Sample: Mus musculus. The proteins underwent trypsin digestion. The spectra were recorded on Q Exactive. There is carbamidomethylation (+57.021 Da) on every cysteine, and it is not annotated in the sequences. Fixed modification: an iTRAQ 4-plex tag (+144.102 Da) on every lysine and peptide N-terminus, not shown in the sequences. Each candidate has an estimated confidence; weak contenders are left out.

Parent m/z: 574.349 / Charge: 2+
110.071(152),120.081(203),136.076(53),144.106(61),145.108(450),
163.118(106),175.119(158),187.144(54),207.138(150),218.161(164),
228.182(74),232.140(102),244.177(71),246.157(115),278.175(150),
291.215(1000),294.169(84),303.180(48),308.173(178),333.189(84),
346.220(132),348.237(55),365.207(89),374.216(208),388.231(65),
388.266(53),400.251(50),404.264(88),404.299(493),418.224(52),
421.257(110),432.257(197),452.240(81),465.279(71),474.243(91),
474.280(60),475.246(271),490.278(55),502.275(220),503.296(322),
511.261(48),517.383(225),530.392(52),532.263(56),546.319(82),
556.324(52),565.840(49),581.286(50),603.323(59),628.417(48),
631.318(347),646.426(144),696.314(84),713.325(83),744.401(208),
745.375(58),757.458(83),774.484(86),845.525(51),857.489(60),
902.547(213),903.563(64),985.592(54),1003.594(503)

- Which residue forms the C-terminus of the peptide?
  Lysine (K).

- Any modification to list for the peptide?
  No, there is none to report.

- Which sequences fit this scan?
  {"TGAQELLK": 0.99}

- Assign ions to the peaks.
  145.108 -> tag ion, 218.161 -> a1, 246.157 -> b1, 291.215 -> y1, 303.180 -> b2, 346.220 -> a3, 374.216 -> b3, 404.299 -> y2, 474.280 -> a4, 502.275 -> b4, 517.383 -> y3, 565.840 -> precursor-NH3++, 603.323 -> a5, 628.417 -> y4-H2O, 631.318 -> b5, 646.426 -> y4, 744.401 -> b6, 757.458 -> y5-NH3, 774.484 -> y5, 845.525 -> y6, 857.489 -> b7, 902.547 -> y7

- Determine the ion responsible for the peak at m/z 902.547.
  m/z: 902.547 | Ion: y7 | Description: the last 7 residues (GAQELLK), charge 1+

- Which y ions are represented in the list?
  y1, y2, y3, y4, y5, y6 and y7.

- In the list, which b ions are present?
  b1, b2, b3, b4, b5, b6 and b7.